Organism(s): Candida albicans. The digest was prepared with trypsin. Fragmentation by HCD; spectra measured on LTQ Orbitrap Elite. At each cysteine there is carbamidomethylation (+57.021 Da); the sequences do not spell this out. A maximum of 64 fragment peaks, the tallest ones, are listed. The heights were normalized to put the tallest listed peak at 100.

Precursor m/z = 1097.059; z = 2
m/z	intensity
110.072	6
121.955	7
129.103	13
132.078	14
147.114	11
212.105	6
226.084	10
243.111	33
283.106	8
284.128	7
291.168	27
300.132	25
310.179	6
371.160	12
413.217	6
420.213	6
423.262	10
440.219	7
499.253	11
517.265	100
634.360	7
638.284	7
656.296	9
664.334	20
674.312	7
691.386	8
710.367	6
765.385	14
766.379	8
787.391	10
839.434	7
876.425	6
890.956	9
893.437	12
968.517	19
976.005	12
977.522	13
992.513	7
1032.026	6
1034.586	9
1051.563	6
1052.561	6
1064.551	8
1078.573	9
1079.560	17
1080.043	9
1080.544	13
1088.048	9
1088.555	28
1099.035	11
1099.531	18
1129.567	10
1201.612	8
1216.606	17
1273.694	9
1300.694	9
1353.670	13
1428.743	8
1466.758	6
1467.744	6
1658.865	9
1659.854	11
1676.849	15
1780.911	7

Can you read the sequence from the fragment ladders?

The precursor sits at m/z 1097.059 with charge 2+, so the neutral mass is 2192.103 Da.

y series, reading in from the C-terminus, initial value water plus a proton (19.018):
y1 147.114: +128.096 = K
y3 291.168: +144.054 = a gap consistent with G + S
y4 420.213: +129.045 = E
y5 517.265: +97.052 = P
y6 664.334: +147.069 = F
y7 765.385: +101.051 = T
y8 893.437: +128.052 = Q
y9 992.513: +99.076 = V
y10 1129.567: +137.054 = H
y11 1216.606: +87.039 = S
y12 1353.670: +137.064 = H
y13 1466.758: +113.088 = L/I
y? 1780.911: +314.153 = a gap consistent with Q + W
From: last y ion; to: whole peptide (MH+); difference: 412.20 = a gap, not read here

b series (read from the N-terminus; start 1.007, a proton):
b2 243.111: +242.104 = a gap consistent with N + Q
b3 300.132: +57.021 = G
b4 413.217: +113.085 = L/I
b? 977.522: +564.305 = a gap, not read here
b? 1064.551: +87.029 = S
b? 1201.612: +137.061 = H
b? 1300.694: +99.082 = V
b? 1428.743: +128.049 = Q
b? 1676.849: +248.106 = a gap consistent with F + T

Reading, N- to C-terminus: [gap 242.104]GL[gap 314.153]LHSHVQTFPE[gap 144.054]K (unresolved stretches are given as masses). Each L may be isoleucine.

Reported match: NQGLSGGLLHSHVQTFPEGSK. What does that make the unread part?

Gap 242.104 -> NQ (242.102)
Gap 314.153 -> SGGL (314.159)
Gap 144.054 -> GS (144.053)
Whole peptide: calculated 2192.097 Da, measured 2192.103.

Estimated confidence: 0.99
Assignments: 517.265 [y5], 243.111 [b2], 1088.555 [precursor-NH3^2], 291.168 [y3], 300.132 [b3], 664.334 [y6], 1216.606 [y11], 1676.849 [b16], 765.385 [y7], 977.522 [b10], 129.103 [y1-H2O], 1353.670 [y12], 976.005 [y19^2], 893.437 [y8], 371.160 [int. PEGS], 499.253 [y5-H2O], 1659.854 [b16-NH3], 147.114 [y1], 226.084 [b2-NH3], 1129.567 [y10], 1088.048 [precursor-H2O^2], 1300.694 [b13], 1658.865 [b16-H2O], 890.956 [y17^2], 283.106 [b3-NH3], 1428.743 [b14], 1064.551 [b11], 1201.612 [b12], 284.128 [int. PEG], 1780.911 [y17], 992.513 [y9], 1466.758 [y13], 876.425 [y8-NH3], 413.217 [b4], 110.072 [Imm-H], 420.213 [y4]